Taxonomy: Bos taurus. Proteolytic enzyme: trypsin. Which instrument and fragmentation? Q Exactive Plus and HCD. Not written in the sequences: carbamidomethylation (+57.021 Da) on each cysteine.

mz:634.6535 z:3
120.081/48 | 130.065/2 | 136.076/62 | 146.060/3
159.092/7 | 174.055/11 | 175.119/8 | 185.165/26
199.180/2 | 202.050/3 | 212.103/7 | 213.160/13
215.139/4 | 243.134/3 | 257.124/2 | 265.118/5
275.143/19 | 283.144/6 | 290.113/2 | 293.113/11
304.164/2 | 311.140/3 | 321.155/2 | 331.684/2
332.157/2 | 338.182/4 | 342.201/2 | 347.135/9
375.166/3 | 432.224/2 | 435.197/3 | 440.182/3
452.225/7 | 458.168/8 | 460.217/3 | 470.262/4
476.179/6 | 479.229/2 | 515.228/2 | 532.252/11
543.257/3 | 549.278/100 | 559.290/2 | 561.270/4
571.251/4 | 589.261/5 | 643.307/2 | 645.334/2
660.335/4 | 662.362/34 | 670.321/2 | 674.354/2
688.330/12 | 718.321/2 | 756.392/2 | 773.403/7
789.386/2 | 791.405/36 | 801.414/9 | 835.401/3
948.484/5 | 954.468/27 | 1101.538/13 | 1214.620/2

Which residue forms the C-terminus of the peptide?
Arginine [R].

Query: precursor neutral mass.
Taking the proton mass 1.00728 off the m/z and then multiplying by 3 gives 1900.939 Da.

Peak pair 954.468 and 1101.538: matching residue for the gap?
The two peaks differ by 147.070; this matches phenylalanine (F), residue mass 147.068.

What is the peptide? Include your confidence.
{"VLEGAW[Dioxidation]IFYELPNYR": "fairly confident"}

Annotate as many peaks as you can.
m/z 175.119: y1+
m/z 338.182: y2+
m/z 452.225: y3+
m/z 549.278: y4+
m/z 275.143: y4++
m/z 662.362: y5+
m/z 331.684: y5++
m/z 791.405: y6+
m/z 954.468: y7+
m/z 1101.538: y8+
m/z 1214.620: y9+
m/z 213.160: b2+
m/z 342.201: b3+
m/z 470.262: b5+
m/z 688.330: b6+
m/z 801.414: b7+
m/z 948.484: b8+
m/z 321.155: y2-NH3+
m/z 435.197: y3-NH3+
m/z 532.252: y4-NH3+
m/z 645.334: y5-NH3+
m/z 670.321: b6-H2O+
m/z 185.165: a2+
m/z 660.335: a6+
m/z 212.103: internal-PN
m/z 215.139: internal-LE-CO
m/z 243.134: internal-LE
m/z 265.118: internal-YE-CO
m/z 283.144: internal-FY-CO
m/z 290.113: internal-AW[Dioxidation]
m/z 293.113: internal-YE
m/z 311.140: internal-FY
m/z 347.135: internal-GAW[Dioxidation]
m/z 375.166: internal-PNY
m/z 440.182: internal-FYE
m/z 460.217: internal-GAW[Dioxidation]I
m/z 476.179: internal-EGAW[Dioxidation]
m/z 479.229: internal-W[Dioxidation]IF
m/z 120.081: imm F
m/z 136.076: imm Y
m/z 159.092: imm W

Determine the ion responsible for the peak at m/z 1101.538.
The ion y8+ accounts for m/z 1101.538: the last 8 residues (FYELPNYR), charge 1+.

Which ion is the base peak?
Peak m/z 549.278 -> y4+: the last 4 residues (PNYR), charge 1+.

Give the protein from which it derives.
Gamma-crystallin S (CRYGS, P06504), residues 132 to 146.

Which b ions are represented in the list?
b2, b3, b5, b6, b7 and b8.